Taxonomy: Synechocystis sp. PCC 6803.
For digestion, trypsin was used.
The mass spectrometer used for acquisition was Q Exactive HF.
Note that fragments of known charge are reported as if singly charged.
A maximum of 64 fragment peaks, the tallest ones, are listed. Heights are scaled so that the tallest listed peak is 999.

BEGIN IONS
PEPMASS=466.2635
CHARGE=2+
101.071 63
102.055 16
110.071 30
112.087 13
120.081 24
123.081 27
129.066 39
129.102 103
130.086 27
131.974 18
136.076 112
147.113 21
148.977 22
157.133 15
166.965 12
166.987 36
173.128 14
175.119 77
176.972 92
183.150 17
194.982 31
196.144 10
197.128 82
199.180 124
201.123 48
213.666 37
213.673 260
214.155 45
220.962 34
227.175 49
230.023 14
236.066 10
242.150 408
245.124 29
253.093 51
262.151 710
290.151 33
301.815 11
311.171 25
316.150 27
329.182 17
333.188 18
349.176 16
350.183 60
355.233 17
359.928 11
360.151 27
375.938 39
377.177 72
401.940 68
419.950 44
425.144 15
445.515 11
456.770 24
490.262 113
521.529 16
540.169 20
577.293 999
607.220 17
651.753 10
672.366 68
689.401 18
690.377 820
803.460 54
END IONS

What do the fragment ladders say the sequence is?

The precursor at m/z 466.2635 with charge 2+ has a neutral mass of 930.512 Da.

In the y series, reading runs from the C-terminus and begins at water plus a proton (19.018):
y1 175.119: +156.101 = R
y2 262.151: +87.032 = S
y3 377.177: +115.026 = D
y4 490.262: +113.085 = L/I
y5 577.293: +87.031 = S
y6 690.377: +113.084 = L/I
y7 803.460: +113.083 = L/I
Step from the final y ion to the whole peptide (MH+): 128.06 = perhaps Q, or A + G (order unknown)

Beginning at a proton (1.007), read the b ions from the N-terminus:
b? 129.066: +128.059 = perhaps Q, or A + G (order unknown)
b? 242.150: +113.084 = L/I
b? 355.233: +113.083 = L/I

That gives (128.059 Da)LLSLDSR; these steps do not settle the rest. Mass does not tell L from I, so L stands for either.

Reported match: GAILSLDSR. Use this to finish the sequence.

128.059 = GA (calculated 128.059)
The peptide's calculated mass is 930.513 Da.

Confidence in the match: 0.99
Ions assigned:
* 101.07 = a2
* 112.09 = imm. R-NH3
* 129.07 = b2
* 173.13 = int LS-CO
* 175.12 = y1
* 199.18 = int IL-CO
* 201.12 = int LS
* 214.16 = a3
* 227.18 = int IL
* 242.15 = b3
* 245.12 = y2-NH3
* 262.15 = y2
* 316.15 = int SLD
* 355.23 = b4
* 360.15 = y3-NH3
* 377.18 = y3
* 490.26 = y4
* 577.29 = y5
* 672.37 = y6-H2O
* 690.38 = y6
* 803.46 = y7